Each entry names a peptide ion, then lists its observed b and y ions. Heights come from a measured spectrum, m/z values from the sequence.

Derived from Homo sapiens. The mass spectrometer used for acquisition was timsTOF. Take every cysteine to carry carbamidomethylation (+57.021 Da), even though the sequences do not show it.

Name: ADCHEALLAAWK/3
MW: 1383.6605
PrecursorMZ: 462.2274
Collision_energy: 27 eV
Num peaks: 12
333.192 38 y2
342.624 66 b6++
404.229 35 y3
475.266 40 y4
519.790 44 y9++
588.350 41 y5
613.203 27 b5
657.319 100 y11++
684.241 33 b6
797.325 11 b7
901.514 19 y8
981.446 14 b9

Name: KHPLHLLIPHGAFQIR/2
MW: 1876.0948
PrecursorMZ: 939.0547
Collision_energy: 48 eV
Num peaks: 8
476.298 100 b4
613.357 54 b5
828.448 48 y7
839.525 28 b7
925.500 53 y8
952.609 54 b8
1038.584 39 y9
1264.752 54 y11

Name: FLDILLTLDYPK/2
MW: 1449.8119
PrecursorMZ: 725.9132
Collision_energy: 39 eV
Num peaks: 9
376.187 100 b3
489.271 44 b4
522.256 26 y4
635.340 40 y5
736.388 89 y6
849.472 69 y7
962.556 53 y8
1075.640 12 y9
1190.667 11 y10

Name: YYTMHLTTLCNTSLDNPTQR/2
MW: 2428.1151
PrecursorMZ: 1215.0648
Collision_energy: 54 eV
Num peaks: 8
501.278 55 y4
615.321 87 y5
696.281 96 b5
730.348 82 y6
809.365 89 b6
930.464 87 y8
1145.555 86 y10
1418.669 100 y12

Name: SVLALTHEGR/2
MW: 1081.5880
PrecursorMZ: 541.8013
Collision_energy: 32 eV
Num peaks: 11
300.192 56 b3
361.183 29 y3
371.229 32 b4
498.242 65 y4
585.361 4 b6
599.290 59 y5
712.374 100 y6
722.420 4 b7
783.411 91 y7
851.462 18 b8
896.495 62 y8

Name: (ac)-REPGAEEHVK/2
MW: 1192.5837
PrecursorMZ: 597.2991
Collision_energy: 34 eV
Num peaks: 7
328.162 33 b2
425.214 79 b3
512.283 100 y4
553.273 48 b5
641.325 41 y5
682.315 98 b6
769.384 77 y7